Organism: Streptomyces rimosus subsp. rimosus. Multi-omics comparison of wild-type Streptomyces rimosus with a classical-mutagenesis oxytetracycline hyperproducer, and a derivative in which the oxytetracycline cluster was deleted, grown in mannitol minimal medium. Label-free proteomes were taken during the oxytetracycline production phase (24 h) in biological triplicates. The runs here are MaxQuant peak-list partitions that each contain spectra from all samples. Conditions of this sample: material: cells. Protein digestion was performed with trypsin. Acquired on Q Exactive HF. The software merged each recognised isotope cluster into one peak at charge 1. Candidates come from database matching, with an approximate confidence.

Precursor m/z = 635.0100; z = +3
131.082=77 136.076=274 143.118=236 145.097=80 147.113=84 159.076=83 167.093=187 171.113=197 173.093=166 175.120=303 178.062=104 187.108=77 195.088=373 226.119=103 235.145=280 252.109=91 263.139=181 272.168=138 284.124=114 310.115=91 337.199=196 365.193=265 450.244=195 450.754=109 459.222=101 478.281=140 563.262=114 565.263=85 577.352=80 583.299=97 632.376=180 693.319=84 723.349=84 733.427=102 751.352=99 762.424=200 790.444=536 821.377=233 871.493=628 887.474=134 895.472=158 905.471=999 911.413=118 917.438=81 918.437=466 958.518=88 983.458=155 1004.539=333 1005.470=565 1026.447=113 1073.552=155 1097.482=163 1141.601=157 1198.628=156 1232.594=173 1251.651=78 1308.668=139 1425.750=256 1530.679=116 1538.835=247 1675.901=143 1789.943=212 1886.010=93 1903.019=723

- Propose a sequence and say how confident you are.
  LGGHLVQGHVDGTGTIVSR
Est. probability: 99%

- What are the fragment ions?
  y_1 +R	175.120
y_6	632.376
y_7 +T	733.427
y_8 +G	790.444
y_9 +D	905.471
y_10 +V	1004.539
y_11 +H	1141.601
y_12 +G	1198.628
y_14 +VQ	1425.750
y_15 +L	1538.835
y_16 +H	1675.901
y_18 +GG	1789.943
y_18++	895.472
b_2 +LG	171.113
b_4 +GH	365.193
b_5 +L	478.281
b_6 +V	577.352
b_8 +QG	762.424
b_9++ +H	450.244
y_13-H2O	1308.668
a_2	143.118
a_4	337.199
precursor	1903.019
internal GT-CO	131.082
internal GT	159.076
internal GH-CO	167.093
internal VS	187.108
internal GH	195.088
internal GGH	252.109

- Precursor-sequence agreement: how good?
  Compared with the calculated m/z (635.0097), the error amounts to +0.5 ppm.